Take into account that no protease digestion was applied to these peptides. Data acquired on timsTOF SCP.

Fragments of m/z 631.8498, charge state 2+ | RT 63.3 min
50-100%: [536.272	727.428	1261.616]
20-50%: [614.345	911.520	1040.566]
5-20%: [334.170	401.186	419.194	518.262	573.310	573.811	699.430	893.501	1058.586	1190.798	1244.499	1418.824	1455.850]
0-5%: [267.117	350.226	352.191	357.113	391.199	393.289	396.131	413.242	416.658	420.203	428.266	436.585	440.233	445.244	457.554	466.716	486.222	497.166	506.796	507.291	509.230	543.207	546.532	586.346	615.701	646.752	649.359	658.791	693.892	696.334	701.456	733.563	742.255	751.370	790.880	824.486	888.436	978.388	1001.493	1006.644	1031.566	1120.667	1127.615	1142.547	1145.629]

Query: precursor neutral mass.
From (m/z − 1.00728) × 2 we get 1261.685 Da.

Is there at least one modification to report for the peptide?
No, there is none to report.

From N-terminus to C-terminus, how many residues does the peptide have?
Residue count: 11.

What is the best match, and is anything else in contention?
1) RIASWLPSFSV, 0.99

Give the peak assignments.
y3	352.191
internal-PSFS	419.194
internal-PSFS iso1	420.203
b4	428.266
internal-LPSF	445.244
y5-H2O	518.262
y5	536.272
b10^2+	573.310
a5	586.346
b5	614.345
y6	649.359
a6	699.430
b6	727.428
b7	824.486
b8-H2O	893.501
b8	911.520
b9-H2O	1040.566
b9	1058.586
b10-H2O	1127.615
b10	1145.629

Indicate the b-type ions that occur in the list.
b4, b5, b6, b7, b8, b9 and b10.

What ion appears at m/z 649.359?
m/z 649.359 = y6; the last 6 residues (LPSFSV), charge 1+.

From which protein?
E3 ubiquitin-protein ligase AMFR (AMFR, Q9UKV5), residues 428 to 438.